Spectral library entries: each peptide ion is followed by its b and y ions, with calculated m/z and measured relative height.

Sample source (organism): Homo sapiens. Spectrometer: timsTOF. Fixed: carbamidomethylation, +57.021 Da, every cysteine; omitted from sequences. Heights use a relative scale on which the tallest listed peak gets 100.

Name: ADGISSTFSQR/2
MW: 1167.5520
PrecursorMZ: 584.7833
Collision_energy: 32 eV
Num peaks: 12
244.093 27 b3
303.178 18 y2
357.177 13 b4
390.210 15 y3
444.209 20 b5
537.278 14 y4
638.326 16 y5
725.358 35 y6
812.390 100 y7
866.389 9 b9
925.474 8 y8
982.495 22 y9

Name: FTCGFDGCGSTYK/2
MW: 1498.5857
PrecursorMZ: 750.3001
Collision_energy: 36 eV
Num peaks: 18
249.123 100 b2
310.176 53 y2
409.154 32 b3
411.224 50 y3
466.175 81 b4
555.277 29 y5
613.244 44 b5
715.308 13 y6
728.271 48 b6
772.329 60 y7
887.356 50 y8
945.323 32 b8
1002.344 19 b9
1034.425 68 y9
1089.376 14 b10
1091.446 83 y10
1251.477 70 y11
1352.525 21 y12

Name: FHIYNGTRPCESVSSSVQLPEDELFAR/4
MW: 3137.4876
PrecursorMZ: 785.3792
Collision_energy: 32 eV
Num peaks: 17
285.135 60 b2
393.224 50 y3
488.740 88 y8++
506.309 49 y4
545.282 100 y9++
561.282 51 b4
635.351 24 y5
658.846 57 y11++
750.378 40 y6
789.394 54 y14++
879.421 41 y7
882.444 18 y16++
976.473 68 y8
989.495 58 b8
1026.981 80 y18++
1075.507 48 y19++
1089.557 26 y9

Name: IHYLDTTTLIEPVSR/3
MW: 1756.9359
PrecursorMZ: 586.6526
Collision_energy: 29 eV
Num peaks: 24
262.151 24 y2
321.666 44 b5++
350.703 50 y6++
361.219 35 y3
414.214 58 b3
422.714 66 b7++
457.769 46 y8++
458.272 44 y4
527.298 24 b4
529.779 32 b9++
586.322 67 b10++
587.315 100 y5
642.325 47 b5
650.843 36 b11++
700.399 87 y6
743.372 55 b6
792.419 33 b14++
813.483 47 y7
844.420 35 b7
914.531 10 y8
945.468 65 b8
1058.552 22 b9
1171.636 32 b10
1300.678 15 b11

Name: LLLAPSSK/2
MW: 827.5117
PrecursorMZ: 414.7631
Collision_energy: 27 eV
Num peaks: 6
227.175 13 b2
340.259 20 b3
418.230 35 y4
489.267 30 y5
602.351 100 y6
715.435 38 y7